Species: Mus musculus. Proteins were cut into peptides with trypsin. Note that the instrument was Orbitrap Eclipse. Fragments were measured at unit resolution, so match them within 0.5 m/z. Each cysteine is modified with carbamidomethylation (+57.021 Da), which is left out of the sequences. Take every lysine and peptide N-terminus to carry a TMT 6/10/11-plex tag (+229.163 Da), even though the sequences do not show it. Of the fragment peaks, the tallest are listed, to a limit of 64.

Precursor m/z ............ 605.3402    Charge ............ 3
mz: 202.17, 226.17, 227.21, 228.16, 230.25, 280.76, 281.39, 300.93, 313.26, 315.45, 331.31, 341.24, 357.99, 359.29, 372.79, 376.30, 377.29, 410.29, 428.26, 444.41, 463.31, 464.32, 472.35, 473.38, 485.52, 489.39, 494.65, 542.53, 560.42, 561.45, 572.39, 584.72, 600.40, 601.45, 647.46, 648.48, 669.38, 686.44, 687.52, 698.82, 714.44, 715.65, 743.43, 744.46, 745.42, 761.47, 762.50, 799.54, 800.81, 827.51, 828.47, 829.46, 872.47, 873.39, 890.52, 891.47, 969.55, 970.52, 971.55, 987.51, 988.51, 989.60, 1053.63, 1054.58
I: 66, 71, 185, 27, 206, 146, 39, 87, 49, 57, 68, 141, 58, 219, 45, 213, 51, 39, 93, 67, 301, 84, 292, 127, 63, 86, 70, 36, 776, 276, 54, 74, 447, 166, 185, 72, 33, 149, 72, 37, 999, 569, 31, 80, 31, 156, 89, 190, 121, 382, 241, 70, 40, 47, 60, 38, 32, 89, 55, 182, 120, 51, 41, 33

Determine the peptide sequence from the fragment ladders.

Precursor neutral mass is 1812.999 Da (m/z 605.3402, charge state 3+).

y ions, from the C-terminus, starting at water plus a proton (19.018):
y1 376.30: +357.28 = K(+229.16)
y2 463.31: +87.01 = S
y3 560.42: +97.11 = P
y4 647.46: +87.04 = S
y5 761.47: +114.01 = N
y6 890.52: +129.05 = E
y7 987.51: +96.99 = P
How far from the last y ion to MH+? 826.50 = a gap (residues unknown)

b series, reading in from the N-terminus, initial value a proton (1.007):
b1 359.29: +358.28 = E with the terminal +229.16
b2 472.35: +113.06 = L/I
b3 600.40: +128.05 = Q
b4 714.44: +114.04 = N
b5 827.51: +113.07 = L/I
b7 1053.63: +226.12 = possibly E + P, or L/I + L/I

Peptide matched to the spectrum: EIQNLPENSPSK, computed mass 1812.999 Da. The mass differences alone cannot distinguish L from I.

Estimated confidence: 99%
Fragment matches:
y3++: 280.76
b3++: 300.93
a1+: 331.31
b1+: 359.29
y1+: 376.30
y1+ M+1: 377.29
a2+: 444.41
y2+: 463.31
y2+ M+1: 464.32
b2+: 472.35
b2+ M+1: 473.38
y3+: 560.42
y3+ M+1: 561.45
a3+: 572.39
b3+: 600.40
b3+ M+1: 601.45
y4+: 647.46
y4+ M+1: 648.48
a4+: 686.44
b4+: 714.44
y5-H2O+: 743.43
y5-NH3+: 744.46
y5-NH3+ M+1: 745.42
y5+: 761.47
y5+ M+1: 762.50
a5+: 799.54
b5+: 827.51
b5+ M+1: 828.47
y6-H2O+: 872.47
y6+: 890.52
y6+ M+1: 891.47
y7-H2O+: 969.55
y7-NH3+: 970.52
y7-NH3+ M+1: 971.55
y7+: 987.51
y7+ M+1: 988.51
b7+: 1053.63
b7+ M+1: 1054.58